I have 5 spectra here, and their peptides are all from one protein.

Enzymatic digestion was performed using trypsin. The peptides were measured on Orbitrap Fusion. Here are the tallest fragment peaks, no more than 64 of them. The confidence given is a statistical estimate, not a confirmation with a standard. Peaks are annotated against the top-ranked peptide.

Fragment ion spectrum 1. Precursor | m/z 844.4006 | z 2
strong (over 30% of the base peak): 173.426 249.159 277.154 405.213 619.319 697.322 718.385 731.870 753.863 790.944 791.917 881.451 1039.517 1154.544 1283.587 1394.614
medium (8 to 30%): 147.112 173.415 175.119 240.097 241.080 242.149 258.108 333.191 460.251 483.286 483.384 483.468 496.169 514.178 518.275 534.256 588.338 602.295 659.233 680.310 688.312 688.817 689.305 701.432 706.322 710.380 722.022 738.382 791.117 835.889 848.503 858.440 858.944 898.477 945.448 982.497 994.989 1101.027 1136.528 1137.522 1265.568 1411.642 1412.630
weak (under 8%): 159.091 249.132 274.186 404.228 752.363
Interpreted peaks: 147.11: y_1 | 333.19: y_2 | 404.23: y_3 | 518.28: y_4 | 619.32: y_5 | 718.39: y_6 | 881.45: y_7 | 982.50: y_8 | 1039.52: y_9 | 1154.54: y_10 | 1283.59: y_11 | 1411.64: y_12 | 706.32: y_12^2 | 277.15: b_2 | 405.21: b_3 | 534.26: b_4 | 602.30: y_5-NH3 | 1136.53: y_10-H2O | 1137.52: y_10-NH3 | 1265.57: y_11-H2O | 1394.61: y_12-NH3 | 697.32: y_12-H2O^2 | 753.86: y_13-H2O^2 | 249.16: a_2 | 835.89: parent-NH3^2 | 240.10: internal QE-H2O | 242.15: internal LQ | 258.11: internal QE | 159.09: Imm-W
Putative peptide: YLQEDGTYVTNAWK
Confidence in the match: 0.99

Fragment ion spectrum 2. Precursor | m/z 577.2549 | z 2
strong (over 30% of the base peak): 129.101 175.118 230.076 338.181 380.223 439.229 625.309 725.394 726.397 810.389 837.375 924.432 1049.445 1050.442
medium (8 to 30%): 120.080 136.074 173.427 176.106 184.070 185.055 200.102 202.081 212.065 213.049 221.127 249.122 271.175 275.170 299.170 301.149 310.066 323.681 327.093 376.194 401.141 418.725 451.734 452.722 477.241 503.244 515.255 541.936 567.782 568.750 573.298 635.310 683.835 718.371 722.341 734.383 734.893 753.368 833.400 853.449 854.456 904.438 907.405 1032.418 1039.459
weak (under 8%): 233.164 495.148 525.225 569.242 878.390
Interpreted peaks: 175.12: y_1 | 338.18: y_2 | 439.23: y_3 | 625.31: y_4 | 753.37: y_5 | 810.39: y_6 | 924.43: y_7 | 1039.46: y_8 | 230.08: b_2 | 401.14: b_4 | 907.41: y_7-NH3 | 212.07: b_2-H2O | 213.05: b_2-NH3 | 327.09: b_3-NH3 | 202.08: a_2 | 136.07: Imm-Y
Putative peptide: NDNGQWTYR
Confidence in the match: 0.99

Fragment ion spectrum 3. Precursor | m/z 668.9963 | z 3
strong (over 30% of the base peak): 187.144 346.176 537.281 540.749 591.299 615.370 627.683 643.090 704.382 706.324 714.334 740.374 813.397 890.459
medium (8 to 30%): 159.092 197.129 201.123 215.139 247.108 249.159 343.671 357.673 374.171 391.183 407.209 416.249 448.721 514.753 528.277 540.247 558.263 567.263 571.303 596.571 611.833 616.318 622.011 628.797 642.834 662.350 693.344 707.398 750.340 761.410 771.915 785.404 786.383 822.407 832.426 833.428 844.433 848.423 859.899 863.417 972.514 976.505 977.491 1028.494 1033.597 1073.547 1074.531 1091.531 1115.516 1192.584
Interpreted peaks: 391.18: y_3 | 591.30: y_5 | 704.38: y_6 | 890.46: y_7 | 977.49: y_8 | 1091.53: y_9 | 1192.58: y_10 | 567.26: b_5 | 714.33: b_6 | 357.67: b_6^2 | 813.40: b_7 | 407.21: b_7^2 | 1028.49: b_9 | 514.75: b_9^2 | 1115.52: b_10 | 558.26: b_10^2 | 448.72: b_8-H2O^2 | 785.40: a_7 | 159.09: Imm-W
Putative peptide: RHDGTFVTNSWLTVDEK
Confidence in the match: 0.99

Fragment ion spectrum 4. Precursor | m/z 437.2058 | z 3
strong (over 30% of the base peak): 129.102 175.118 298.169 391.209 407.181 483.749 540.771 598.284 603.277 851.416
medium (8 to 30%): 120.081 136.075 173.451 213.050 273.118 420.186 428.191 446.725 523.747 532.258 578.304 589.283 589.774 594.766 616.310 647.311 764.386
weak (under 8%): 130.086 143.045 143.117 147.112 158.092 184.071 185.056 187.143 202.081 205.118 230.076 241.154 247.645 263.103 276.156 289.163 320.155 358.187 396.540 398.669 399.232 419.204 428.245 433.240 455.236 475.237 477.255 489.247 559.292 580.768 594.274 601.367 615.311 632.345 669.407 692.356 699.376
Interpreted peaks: 175.12: y_1 | 247.65: y_3^2 | 298.17: y_4^2 | 391.21: y_5^2 | 455.24: y_6^2 | 483.75: y_7^2 | 540.77: y_8^2 | 598.28: y_9^2 | 230.08: b_2 | 158.09: y_1-NH3 | 477.26: y_3-NH3 | 578.30: y_4-NH3 | 289.16: y_4-H2O^2 | 764.39: y_5-NH3 | 446.73: y_6-NH3^2 | 475.24: y_7-NH3^2 | 532.26: y_8-NH3^2 | 589.28: y_9-H2O^2 | 589.77: y_9-NH3^2 | 213.05: b_2-NH3 | 202.08: a_2 | 136.08: Imm-Y
Putative peptide: NDNGQWTYRR
Confidence in the match: 0.99

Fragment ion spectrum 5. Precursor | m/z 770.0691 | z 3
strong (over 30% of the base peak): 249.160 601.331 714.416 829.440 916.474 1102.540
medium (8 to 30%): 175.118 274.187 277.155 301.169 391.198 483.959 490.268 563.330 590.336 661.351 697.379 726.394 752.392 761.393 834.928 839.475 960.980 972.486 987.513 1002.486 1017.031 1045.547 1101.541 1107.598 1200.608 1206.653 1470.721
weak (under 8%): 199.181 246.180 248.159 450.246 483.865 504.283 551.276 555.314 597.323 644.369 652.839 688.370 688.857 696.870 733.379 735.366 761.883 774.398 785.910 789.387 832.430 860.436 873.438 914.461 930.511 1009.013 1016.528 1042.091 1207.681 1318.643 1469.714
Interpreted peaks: 175.12: y_1 | 274.19: y_2 | 504.28: y_4 | 601.33: y_5 | 301.17: y_5^2 | 714.42: y_6 | 829.44: y_7 | 916.47: y_8 | 987.51: y_9 | 1102.54: y_10 | 1469.71: y_14 | 735.37: y_14^2 | 860.44: y_16^2 | 1016.53: y_19^2 | 277.16: b_2 | 391.20: b_3 | 490.27: b_4 | 726.39: b_6 | 839.48: b_7 | 1107.60: b_10 | 1206.65: b_11 | 661.35: b_12^2 | 696.87: b_13^2 | 697.38: y_6-NH3 | 652.84: b_12-NH3^2 | 789.39: b_15-NH3^2 | 1009.01: b_19-H2O^2 | 249.16: a_2 | 450.25: internal NVVH | 1470.72: y_14 iso1
Putative peptide: YINVVHLPNGVDASDLPTEVR
Confidence in the match: 0.99

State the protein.
Choline-binding protein (ABID13_002363, A0ABV2FXH9, Enterocloster citroniae).

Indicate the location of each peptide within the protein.
YINVVHLPNGVDASDLPTEVR (136-156), NDNGQWTYR (181-189), NDNGQWTYRR (181-190), RHDGTFVTNSWLTVDEK (190-206), YLQEDGTYVTNAWK (329-342).

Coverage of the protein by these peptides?
16%, that is 61 of 378 residues.